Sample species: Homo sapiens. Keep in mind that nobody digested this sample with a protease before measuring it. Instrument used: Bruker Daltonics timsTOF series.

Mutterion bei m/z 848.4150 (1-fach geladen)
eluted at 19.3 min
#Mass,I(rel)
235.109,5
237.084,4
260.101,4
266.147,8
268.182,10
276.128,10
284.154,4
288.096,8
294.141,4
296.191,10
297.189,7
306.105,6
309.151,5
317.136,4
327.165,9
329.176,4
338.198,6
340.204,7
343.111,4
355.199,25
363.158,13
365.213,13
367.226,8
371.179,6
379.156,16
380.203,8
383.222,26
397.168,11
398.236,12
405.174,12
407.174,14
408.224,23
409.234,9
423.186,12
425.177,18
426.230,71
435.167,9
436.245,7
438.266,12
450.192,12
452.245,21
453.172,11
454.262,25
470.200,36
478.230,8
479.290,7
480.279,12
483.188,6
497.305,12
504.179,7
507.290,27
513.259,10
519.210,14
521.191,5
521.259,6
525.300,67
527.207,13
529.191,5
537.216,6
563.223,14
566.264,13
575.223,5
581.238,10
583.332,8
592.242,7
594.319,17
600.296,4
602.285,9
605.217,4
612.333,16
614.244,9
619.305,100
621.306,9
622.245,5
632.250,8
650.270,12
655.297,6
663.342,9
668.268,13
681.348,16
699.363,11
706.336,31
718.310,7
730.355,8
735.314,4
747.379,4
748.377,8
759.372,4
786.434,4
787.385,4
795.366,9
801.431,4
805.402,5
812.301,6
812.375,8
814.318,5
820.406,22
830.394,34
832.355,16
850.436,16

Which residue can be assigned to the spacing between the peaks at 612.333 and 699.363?
The match is serine (S): gap 87.030, residue mass 87.032.

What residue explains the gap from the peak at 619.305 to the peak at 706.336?
The difference is 87.031, which corresponds to serine (S), residue mass 87.032.

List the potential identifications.
#1 AASPVVSSM [confident]

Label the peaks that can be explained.
  619.305 y6+
  426.230 b5+
  525.300 b6+
  830.394 prec-H2O+
  706.336 y7+
  507.290 b6-H2O+
  383.222 int(SPVV)
  355.199 int(ASPV)
  408.224 b5-H2O+
  594.319 b7-H2O+
  612.333 b7+
  681.348 b8-H2O+
  497.305 a6+
  423.186 y4+
  398.236 a5+
  405.174 y4-H2O+
  699.363 b8+
  296.191 int(PVV)
  409.234 b5-H2O+ iso1
  327.165 b4+
  266.147 int(SPV-H2O)
  306.105 y3-H2O+
  309.151 b4-H2O+
  284.154 int(SPV)
  759.372 y8-H2O+
  237.084 y2+

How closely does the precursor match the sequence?
Calculated m/z: 848.4182; error: -3.8 ppm.

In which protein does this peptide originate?
Protein SON (SON, P18583), residues 1767 to 1775.

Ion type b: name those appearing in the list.
b4, b5, b6, b7 and b8.

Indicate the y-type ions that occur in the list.
y2, y4, y6 and y7.